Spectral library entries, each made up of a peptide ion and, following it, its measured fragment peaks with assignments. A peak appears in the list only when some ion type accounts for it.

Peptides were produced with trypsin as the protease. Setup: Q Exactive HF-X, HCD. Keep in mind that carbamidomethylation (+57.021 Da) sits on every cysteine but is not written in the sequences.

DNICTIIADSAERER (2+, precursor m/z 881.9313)
175.121/27.3 = y1
215.142/5.5 = internal TI
230.080/23.9 = b2
315.172/6.2 = a3
343.165/14.6 = b3
460.268/13.0 = y3
503.199/5.4 = b4
586.233/7.0 = b5-18
604.250/9.0 = b5
630.834/5.3 = y11(2+)
699.322/16.4 = b6-18
710.857/7.8 = y12(2+)
717.332/7.8 = b6
747.384/67.8 = y6
767.398/10.2 = y13(2+)
815.905/5.1 = y14-17(2+)
824.420/100.0 = y14(2+)
830.419/8.8 = b7
845.391/8.2 = y7-17
862.410/7.0 = y7
872.933/27.2 = precursor-18(2+)
873.432/53.4 = precursor-18(2+) iso1
916.423/14.7 = y8-17
933.454/7.9 = y8
1029.514/13.7 = y9-17
1046.541/10.6 = y9
1243.639/7.7 = y11-17
1403.678/6.1 = y12-17
1588.762/7.6 = b14
Confidence in the match: 99%

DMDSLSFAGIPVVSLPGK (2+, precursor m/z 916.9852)
104.054/11.3 = Imm-M
120.083/20.0 = Imm-F
129.104/22.1 = y1-18
130.088/9.6 = y1-17
147.115/15.9 = y1
171.151/8.1 = internal VV-28
197.131/9.9 = internal PV
199.147/17.6 = internal VV
201.126/14.1 = internal SL
219.083/17.5 = a2
247.077/17.3 = b2
296.201/19.8 = internal PVV
301.191/100.0 = y3
362.105/17.2 = b3
414.277/17.7 = y4
431.128/28.9 = b4-18
449.138/18.7 = b4
501.312/22.3 = y5
544.215/12.5 = b5-18
600.373/12.6 = y6
631.245/9.1 = b6-18
649.247/10.4 = b6
796.504/85.2 = y8
867.370/8.7 = b8
966.611/56.9 = y10
1037.656/34.1 = y11
1184.714/25.0 = y12
1271.748/33.5 = y13
Confidence in the match: 90%

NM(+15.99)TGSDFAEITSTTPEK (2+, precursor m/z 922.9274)
129.104/2.8 = y1-18
147.115/6.4 = y1
198.090/9.2 = b2-64
227.105/4.8 = internal PE
245.062/13.3 = b2-17
249.095/2.7 = internal M(+15.99)T
262.089/100.0 = b2
299.140/7.3 = b3-64
345.127/4.0 = b3-18
346.110/4.1 = b3-17
355.203/3.3 = y3-18
363.138/14.1 = b3
373.213/60.7 = y3
402.150/6.9 = b4-18
403.133/2.9 = b4-17
420.160/4.4 = b4
474.262/19.0 = y4
489.182/3.6 = b5-18
507.194/4.2 = b5
575.312/7.4 = y5
604.209/3.5 = b6-18
605.197/3.1 = b6-17
622.220/5.8 = b6
662.345/19.9 = y6
751.284/3.2 = b7-18
763.393/37.3 = y7
783.380/4.7 = y15-18(2+)
783.883/5.1 = y15-18(2+) iso1
823.301/2.5 = b8-17
840.326/2.6 = b8
876.478/23.9 = y8
890.927/3.2 = precursor-64(2+)
891.430/4.2 = precursor-64(2+) iso1
913.920/5.7 = precursor-18(2+)
914.424/7.8 = precursor-18(2+) iso1
952.352/2.3 = b9-17
1005.522/26.1 = y9
1076.560/28.7 = y10
1082.461/2.3 = b10
1223.631/19.0 = y11
1338.659/13.6 = y12
1425.693/9.9 = y13
1482.715/23.6 = y14
1565.755/3.0 = y15-18
1583.764/27.6 = y15
Confidence in the match: 99%

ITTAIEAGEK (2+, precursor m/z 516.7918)
102.057/13.8 = Imm-E
129.104/100.0 = y1-18
130.088/26.3 = y1-17
147.115/49.2 = y1
187.147/36.7 = a2
197.131/9.8 = b2-18
215.142/23.4 = b2
404.218/15.0 = y4
533.266/14.0 = y5
646.350/20.5 = y6
717.389/20.8 = y7
818.437/54.9 = y8
919.485/21.8 = y9
Confidence in the match: 99%

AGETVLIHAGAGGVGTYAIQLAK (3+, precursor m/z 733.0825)
102.057/37.0 = Imm-E
129.068/44.5 = b2
129.104/47.9 = y1-18
130.088/19.5 = y1-17
136.078/47.5 = Imm-Y
147.115/55.5 = y1
201.126/20.7 = y2-17
218.153/20.3 = y2
258.112/37.3 = b3
258.149/19.0 = internal VGT
331.239/17.7 = y3
341.149/24.2 = b4-18
359.159/21.0 = b4
440.219/26.2 = b5-18
459.300/24.3 = y4
572.387/29.6 = y5
643.425/51.0 = y6
748.415/26.8 = y16-18(2+)
757.420/32.3 = y16(2+)
806.488/46.0 = y7
870.504/32.0 = y18(2+)
907.540/23.7 = y8
964.559/100.0 = y9
970.574/20.6 = y20(2+)
1134.608/41.5 = b13
Confidence in the match: 99%